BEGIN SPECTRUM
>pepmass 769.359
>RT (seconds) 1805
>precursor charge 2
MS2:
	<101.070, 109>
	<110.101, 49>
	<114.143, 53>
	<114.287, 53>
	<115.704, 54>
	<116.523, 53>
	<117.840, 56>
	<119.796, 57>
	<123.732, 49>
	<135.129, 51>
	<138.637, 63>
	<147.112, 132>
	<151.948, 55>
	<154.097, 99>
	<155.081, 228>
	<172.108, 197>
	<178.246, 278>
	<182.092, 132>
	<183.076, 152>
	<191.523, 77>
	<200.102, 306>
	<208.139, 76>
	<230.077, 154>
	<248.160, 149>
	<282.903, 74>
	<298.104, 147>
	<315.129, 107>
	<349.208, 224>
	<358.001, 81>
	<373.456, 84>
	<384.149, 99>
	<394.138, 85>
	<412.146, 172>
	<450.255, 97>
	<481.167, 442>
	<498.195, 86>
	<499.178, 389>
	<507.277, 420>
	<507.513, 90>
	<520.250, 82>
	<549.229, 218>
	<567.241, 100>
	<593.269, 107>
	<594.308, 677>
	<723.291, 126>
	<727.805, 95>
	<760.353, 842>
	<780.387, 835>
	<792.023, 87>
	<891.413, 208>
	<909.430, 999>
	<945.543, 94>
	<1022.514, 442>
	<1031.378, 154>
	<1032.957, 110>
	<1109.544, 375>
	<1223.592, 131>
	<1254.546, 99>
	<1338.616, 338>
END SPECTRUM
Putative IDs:
- QADNSIEWSGTTTK: 0.99
Modified residues: none | Chemical formula: C64H100N18O26 | Explained intensity: 69% | Bond coverage: 12 of 13 | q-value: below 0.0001
Peak identities: a1 at 101.070, y1 at 147.112, a2 at 172.108, b2-H2O at 182.092, b2-NH3 at 183.076, b2 at 200.102, int. DN at 230.077, y2 at 248.160, b3-NH3 at 298.104, b3 at 315.129, y3 at 349.208, b4-NH3 at 412.146, y4 at 450.255, b5-H2O at 498.195, b5-NH3 at 499.178, y5 at 507.277, y6 at 594.308, parent-H2O++ at 760.353, y7 at 780.387, y8-H2O at 891.413, y8 at 909.430, y9 at 1022.514, y10 at 1109.544, y11 at 1223.592, y12 at 1338.616

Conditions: The sample was obtained from Prevotella intermedia ATCC 25611 = DSM 20706. Sample conditions: strain: ATCC 25611. The digest was prepared with trypsin. Instrument of acquisition: Orbitrap Fusion Lumos.